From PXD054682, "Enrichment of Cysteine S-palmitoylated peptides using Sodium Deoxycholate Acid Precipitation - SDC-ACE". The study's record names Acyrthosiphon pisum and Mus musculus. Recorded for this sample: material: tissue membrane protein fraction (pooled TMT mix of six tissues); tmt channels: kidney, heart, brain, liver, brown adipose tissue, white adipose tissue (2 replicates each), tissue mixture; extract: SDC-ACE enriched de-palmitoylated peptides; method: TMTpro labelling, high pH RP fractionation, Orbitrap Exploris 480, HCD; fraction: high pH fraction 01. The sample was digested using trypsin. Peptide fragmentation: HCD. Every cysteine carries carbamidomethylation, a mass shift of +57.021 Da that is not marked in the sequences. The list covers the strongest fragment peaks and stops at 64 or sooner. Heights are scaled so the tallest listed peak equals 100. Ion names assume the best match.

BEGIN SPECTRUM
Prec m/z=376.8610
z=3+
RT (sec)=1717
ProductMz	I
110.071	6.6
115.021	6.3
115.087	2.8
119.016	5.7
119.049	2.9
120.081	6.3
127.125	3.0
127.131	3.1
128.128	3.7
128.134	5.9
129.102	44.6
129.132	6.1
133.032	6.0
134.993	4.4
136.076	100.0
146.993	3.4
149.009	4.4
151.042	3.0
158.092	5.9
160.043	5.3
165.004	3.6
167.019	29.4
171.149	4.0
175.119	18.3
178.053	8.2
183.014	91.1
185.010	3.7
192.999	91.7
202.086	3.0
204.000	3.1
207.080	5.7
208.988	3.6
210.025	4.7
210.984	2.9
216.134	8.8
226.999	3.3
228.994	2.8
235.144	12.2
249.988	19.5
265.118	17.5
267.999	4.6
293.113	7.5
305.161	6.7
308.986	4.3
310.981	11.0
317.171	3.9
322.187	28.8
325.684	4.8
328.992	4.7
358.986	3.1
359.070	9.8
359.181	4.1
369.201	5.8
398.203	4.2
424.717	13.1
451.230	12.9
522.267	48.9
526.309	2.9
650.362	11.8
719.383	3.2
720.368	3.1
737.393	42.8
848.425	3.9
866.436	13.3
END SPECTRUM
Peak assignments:
175.12	y1 +R
322.19	y2 +F
451.23	y3 +E
522.27	y4 +A
650.36	y5 +K
325.68	y5^2+
737.39	y6 +S
369.20	y6^2+
866.44	y7 +E
158.09	y1-NH3
305.16	y2-NH3
317.17	y5-NH3^2+
719.38	y6-H2O
720.37	y6-NH3
848.43	y7-H2O
424.72	y7-H2O^2+
235.14	a2
216.13	internal-SK
265.12	internal-YE-CO
293.11	internal-YE
120.08	Imm-F
136.08	Imm-Y
Peptide call: VYESKAEFR (0.99)
Elemental formula: C51H77N13O16
Error: +0.0 ppm
Explained intensity: 46%
Bonds covered: 7 of 8
Species: Mus musculus
Neutral mass: 1127.561 Da
Residues the ladder does not order: V1-Y2